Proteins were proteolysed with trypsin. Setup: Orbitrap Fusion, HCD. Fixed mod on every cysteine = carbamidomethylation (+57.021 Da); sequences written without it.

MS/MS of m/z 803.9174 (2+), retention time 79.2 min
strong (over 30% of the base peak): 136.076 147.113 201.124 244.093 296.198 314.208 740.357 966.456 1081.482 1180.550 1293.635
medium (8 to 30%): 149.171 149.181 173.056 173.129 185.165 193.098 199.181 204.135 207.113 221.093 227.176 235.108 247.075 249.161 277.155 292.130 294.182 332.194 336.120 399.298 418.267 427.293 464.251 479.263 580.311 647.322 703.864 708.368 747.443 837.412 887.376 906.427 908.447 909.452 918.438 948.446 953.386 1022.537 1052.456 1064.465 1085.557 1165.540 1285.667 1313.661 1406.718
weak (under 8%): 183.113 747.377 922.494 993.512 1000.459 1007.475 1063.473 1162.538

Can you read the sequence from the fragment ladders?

The neutral mass of the precursor (m/z 803.9174, 2+) is 1605.820 Da.

y series, C-terminal residue first, counted from water plus a proton (19.018):
y1 147.113: +128.095 = K
y2 294.182: +147.069 = F
y ion 708.368: +414.186 = a gap, not read here
y ion 837.412: +129.044 = E
y ion 966.456: +129.044 = E
y ion 1081.482: +115.026 = D
y ion 1180.550: +99.068 = V
y ion 1293.635: +113.085 = L/I
y ion 1406.718: +113.083 = L/I
Gap between the last y ion and the whole peptide (MH+): 200.11 = a mass that would fit L/I + S, or T + V

b ions: N-terminus first, starting mass one proton (1.007):
b2 201.124: +200.117 = a mass that would fit L/I + S, or T + V
b3 314.208: +113.084 = L/I
b4 427.293: +113.085 = L/I
b ion 1313.661: +886.368 = a gap, not read here
Remainder from the last b ion to MH+ minus water: 275.16 = a mass that would fit F + K

These steps get as far as <gap 200.117>LLVDEE<gap 414.186>FK, leaving the gaps open. L is written for L/I.

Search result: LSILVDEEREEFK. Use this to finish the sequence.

200.117 Da is LS, whose residues add up to 200.116.
414.186 Da is REE, whose residues add up to 414.186.
Whole peptide: calculated 1605.825 Da, measured 1605.820.

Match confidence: 99%
Labelled peaks: 147.113 is y1; 173.129 is a2; 183.113 is b2-H2O; 199.181 is IL-CO internal; 201.124 is b2; 227.176 is IL internal; 277.155 is y2-NH3; 294.182 is y2; 296.198 is b3-H2O; 314.208 is b3; 399.298 is a4; 427.293 is b4; 647.322 is y10(2+); 703.864 is y11(2+); 708.368 is y5; 747.377 is y12(2+); 837.412 is y6; 948.446 is y7-H2O; 966.456 is y7; 1063.473 is y8-H2O; 1064.465 is y8-NH3; 1081.482 is y8; 1162.538 is y9-H2O; 1180.550 is y9; 1285.667 is a11; 1293.635 is y10; 1313.661 is b11; 1406.718 is y11